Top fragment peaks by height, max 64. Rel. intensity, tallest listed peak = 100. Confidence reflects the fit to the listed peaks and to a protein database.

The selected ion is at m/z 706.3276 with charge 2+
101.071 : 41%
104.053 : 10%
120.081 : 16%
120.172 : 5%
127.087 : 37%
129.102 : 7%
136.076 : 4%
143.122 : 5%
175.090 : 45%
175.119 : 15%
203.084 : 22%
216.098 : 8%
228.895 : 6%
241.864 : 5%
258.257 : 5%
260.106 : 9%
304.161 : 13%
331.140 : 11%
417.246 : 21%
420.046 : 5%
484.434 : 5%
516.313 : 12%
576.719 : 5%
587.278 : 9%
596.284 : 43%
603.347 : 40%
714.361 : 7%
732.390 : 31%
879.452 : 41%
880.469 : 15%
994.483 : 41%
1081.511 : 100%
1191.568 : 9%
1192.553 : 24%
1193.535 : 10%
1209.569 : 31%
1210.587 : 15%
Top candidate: AMQSDFESVLER
Confidence: firm
Mods: none
Calculated monoisotopic mass: 1410.6449 Da
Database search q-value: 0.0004
Protein's organism: Eubacterium maltosivorans
Measured neutral mass: 1410.641 Da
Order taken from the database: A1-M2
Fragment matches:
101.071 : 41% [immonium Q]
104.053 : 10% [immonium M]
120.081 : 16% [immonium F]
120.172 : 5% [none]
127.087 : 37% [none]
129.102 : 7% [none]
136.076 : 4% [none]
143.122 : 5% [none]
175.090 : 45% [a2]
175.119 : 15% [y1]
203.084 : 22% [b2]
216.098 : 8% [internal-QS]
228.895 : 6% [none]
241.864 : 5% [none]
258.257 : 5% [none]
260.106 : 9% [internal-MQ]
304.161 : 13% [y2]
331.140 : 11% [b3]
417.246 : 21% [y3]
420.046 : 5% [none]
484.434 : 5% [none]
516.313 : 12% [y4]
576.719 : 5% [none]
587.278 : 9% [none]
596.284 : 43% [y10-H2O(2+)]
603.347 : 40% [y5]
714.361 : 7% [none]
732.390 : 31% [y6]
879.452 : 41% [y7]
880.469 : 15% [none]
994.483 : 41% [y8]
1081.511 : 100% [y9]
1191.568 : 9% [y10-H2O]
1192.553 : 24% [y10-NH3]
1193.535 : 10% [none]
1209.569 : 31% [y10]
1210.587 : 15% [none]

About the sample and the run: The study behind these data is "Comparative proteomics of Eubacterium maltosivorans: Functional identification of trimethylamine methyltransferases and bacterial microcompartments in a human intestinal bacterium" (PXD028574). The sample under study is from Eubacterium maltosivorans. Proteins were subjected to digestion with trypsin. Acquisition details: instrument Orbitrap Exploris 480, fragmentation HCD.